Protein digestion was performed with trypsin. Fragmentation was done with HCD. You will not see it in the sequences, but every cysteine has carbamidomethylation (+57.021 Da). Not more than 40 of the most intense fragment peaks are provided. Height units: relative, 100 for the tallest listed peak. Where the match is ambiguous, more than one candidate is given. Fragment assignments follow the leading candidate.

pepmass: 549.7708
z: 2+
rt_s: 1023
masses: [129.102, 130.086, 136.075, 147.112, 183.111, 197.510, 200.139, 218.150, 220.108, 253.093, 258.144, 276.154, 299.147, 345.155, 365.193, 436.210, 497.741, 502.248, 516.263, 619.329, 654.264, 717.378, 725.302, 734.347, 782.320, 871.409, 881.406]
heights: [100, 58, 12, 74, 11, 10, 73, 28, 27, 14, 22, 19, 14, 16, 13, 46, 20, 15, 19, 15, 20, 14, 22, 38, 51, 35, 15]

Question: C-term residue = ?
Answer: It is lysine (K).

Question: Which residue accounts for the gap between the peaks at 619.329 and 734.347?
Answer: For a gap of 115.018, the match is aspartate (D), with residue mass 115.027.

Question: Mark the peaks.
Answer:
m/z 129.102: y1-H2O
m/z 130.086: y1-NH3
m/z 147.112: y1
m/z 200.139: a2
m/z 218.150: y2
m/z 253.093: internal HD
m/z 365.193: b3
m/z 436.210: y8^2
m/z 619.329: y6
m/z 734.347: y7
m/z 782.320: b7
m/z 871.409: y8
m/z 881.406: b8

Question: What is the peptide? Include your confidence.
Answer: NLHDGMNVAK
ID confidence: 99%
Next best: n/a

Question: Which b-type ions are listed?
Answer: b3, b7 and b8.

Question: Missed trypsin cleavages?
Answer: No, none.

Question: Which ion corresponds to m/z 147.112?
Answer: Ion: y1. m/z: 147.112. Corresponds to the last residue (K), charge 1+.